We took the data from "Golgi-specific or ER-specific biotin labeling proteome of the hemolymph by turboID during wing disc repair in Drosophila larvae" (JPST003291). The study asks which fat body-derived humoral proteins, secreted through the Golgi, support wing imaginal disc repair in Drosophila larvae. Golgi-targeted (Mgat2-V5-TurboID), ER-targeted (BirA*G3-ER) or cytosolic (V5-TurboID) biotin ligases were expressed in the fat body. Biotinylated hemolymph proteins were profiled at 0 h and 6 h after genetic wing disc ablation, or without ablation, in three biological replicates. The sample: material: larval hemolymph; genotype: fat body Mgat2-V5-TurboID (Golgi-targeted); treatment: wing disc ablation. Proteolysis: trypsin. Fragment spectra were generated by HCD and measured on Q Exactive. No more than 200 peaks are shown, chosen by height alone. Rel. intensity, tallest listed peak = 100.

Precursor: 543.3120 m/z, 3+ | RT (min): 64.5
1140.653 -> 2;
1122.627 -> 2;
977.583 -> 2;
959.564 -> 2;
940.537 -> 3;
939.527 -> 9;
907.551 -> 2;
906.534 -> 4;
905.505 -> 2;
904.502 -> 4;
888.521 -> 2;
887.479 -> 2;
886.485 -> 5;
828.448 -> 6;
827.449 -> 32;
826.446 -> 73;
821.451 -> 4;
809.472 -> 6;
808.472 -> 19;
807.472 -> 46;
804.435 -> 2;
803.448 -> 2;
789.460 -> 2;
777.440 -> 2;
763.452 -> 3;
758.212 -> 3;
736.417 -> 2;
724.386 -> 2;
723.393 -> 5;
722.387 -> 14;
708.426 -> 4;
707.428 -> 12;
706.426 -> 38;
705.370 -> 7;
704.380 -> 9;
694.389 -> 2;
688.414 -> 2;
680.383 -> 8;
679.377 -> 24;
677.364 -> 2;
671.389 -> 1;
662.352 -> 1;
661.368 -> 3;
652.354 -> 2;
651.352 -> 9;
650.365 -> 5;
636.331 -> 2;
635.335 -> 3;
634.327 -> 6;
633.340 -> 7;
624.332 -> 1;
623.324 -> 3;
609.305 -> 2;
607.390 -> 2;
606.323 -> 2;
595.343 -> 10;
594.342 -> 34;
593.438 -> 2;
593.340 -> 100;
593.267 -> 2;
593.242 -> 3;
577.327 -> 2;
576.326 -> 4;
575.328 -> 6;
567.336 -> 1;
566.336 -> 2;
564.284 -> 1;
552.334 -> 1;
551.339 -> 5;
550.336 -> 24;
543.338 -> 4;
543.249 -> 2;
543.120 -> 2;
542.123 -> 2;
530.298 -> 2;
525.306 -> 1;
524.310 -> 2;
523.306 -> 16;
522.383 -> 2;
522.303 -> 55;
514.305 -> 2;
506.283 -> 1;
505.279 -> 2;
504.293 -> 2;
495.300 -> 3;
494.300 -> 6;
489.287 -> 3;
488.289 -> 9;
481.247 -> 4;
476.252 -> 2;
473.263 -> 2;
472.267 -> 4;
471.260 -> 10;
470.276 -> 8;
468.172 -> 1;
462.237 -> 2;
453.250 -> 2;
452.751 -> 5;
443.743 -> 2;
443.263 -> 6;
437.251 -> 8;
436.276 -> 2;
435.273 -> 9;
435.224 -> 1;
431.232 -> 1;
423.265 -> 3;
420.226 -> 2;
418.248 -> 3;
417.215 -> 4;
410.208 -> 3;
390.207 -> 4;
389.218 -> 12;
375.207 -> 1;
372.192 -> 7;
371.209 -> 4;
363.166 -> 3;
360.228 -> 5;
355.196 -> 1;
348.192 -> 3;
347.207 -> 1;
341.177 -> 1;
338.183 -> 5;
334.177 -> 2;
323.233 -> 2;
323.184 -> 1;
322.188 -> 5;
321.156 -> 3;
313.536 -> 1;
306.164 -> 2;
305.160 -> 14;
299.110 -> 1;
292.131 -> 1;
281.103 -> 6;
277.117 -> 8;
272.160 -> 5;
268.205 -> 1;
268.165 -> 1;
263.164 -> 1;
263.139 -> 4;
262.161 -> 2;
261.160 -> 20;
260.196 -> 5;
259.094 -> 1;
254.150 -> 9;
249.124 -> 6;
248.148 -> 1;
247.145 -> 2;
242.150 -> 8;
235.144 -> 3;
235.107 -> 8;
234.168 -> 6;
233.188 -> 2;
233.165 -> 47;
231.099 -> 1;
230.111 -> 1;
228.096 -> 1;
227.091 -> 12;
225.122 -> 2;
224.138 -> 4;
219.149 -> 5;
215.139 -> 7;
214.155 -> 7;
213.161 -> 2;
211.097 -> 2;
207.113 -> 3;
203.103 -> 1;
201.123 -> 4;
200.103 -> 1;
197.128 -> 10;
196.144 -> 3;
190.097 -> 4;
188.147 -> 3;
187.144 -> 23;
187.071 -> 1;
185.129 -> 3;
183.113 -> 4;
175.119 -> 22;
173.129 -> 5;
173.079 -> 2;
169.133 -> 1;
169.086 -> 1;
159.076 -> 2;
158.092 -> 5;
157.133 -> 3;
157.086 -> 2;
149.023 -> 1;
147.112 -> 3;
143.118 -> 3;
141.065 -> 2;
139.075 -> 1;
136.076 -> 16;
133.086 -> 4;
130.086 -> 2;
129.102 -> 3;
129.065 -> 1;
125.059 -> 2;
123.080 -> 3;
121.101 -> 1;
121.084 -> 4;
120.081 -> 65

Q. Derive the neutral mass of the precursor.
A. Mass (neutral) 1626.914 Da, computed as (m/z − 1.00728) × 3.

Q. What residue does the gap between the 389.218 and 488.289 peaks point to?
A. Gap 99.071: valine (V), residue mass 99.068.

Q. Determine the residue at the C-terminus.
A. Arginine [R].

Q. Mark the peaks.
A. 175.119 y1; 322.188 y2; 435.273 y3; 522.303 y4; 593.340 y5; 706.426 y6; 807.472 y7; 906.534 y8; 977.583 y9; 242.150 b2; 389.218 b3; 488.289 b4; 651.352 b5; 722.387 b6; 821.451 b7; 158.092 y1-17; 305.160 y2-17; 418.248 y3-17; 504.293 y4-18; 505.279 y4-17; 575.328 y5-18; 688.414 y6-18; 789.460 y7-18; 888.521 y8-18; 959.564 y9-18; 1122.627 y10-18; 224.138 b2-18; 225.122 b2-17; 371.209 b3-18; 372.192 b3-17; 470.276 b4-18; 471.260 b4-17; 633.340 b5-18; 634.327 b5-17; 704.380 b6-18; 803.448 b7-18; 804.435 b7-17; 214.155 a2; 694.389 a6; 141.065 int. AS-18; 157.133 int. IA-28; 159.076 int. AS; 173.129 int. VT-28; 183.113 int. VT-18; 185.129 int. IA; 187.144 int. TI-28; 197.128 int. TI-18; 201.123 int. VT; 207.113 int. YA-28; 215.139 int. TI; 219.149 int. FV-28; 235.107 int. YA; 235.144 int. VY-28; 247.145 int. FV; 254.150 int. AVT-18; 263.139 int. VY; 272.160 int. AVT; 334.177 int. VYA; 348.192 int. SLF; 360.228 int. LFV; 410.208 int. FVY; 435.224 int. YAVT; 481.247 int. FVYA; 120.081 immonium F; 136.076 immonium Y; 121.084 immonium F isotope; 188.147 int. TI-28 isotope; 306.164 y2-17 isotope; 436.276 y3 isotope; 472.267 b4-17 isotope; 506.283 y4-17 isotope; 523.306 y4 isotope; 524.310 y4 2nd isotope; 594.342 y5 isotope; 595.343 y5 2nd isotope; 635.335 b5-17 isotope; 652.354 b5 isotope; 707.428 y6 isotope; 708.426 y6 2nd isotope; 723.393 b6 isotope; 808.472 y7 isotope; 809.472 y7 2nd isotope

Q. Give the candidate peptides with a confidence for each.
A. {"QLFVYAVTIASLFR": "99%"}
Apparently also in the isolation window: FLFEIVYR, 2+, precursor 543.80. Ions: 261.160 b2; 338.183 y2; 437.251 y3; 550.336 y4; 679.377 y5; 826.446 y6; 939.527 y7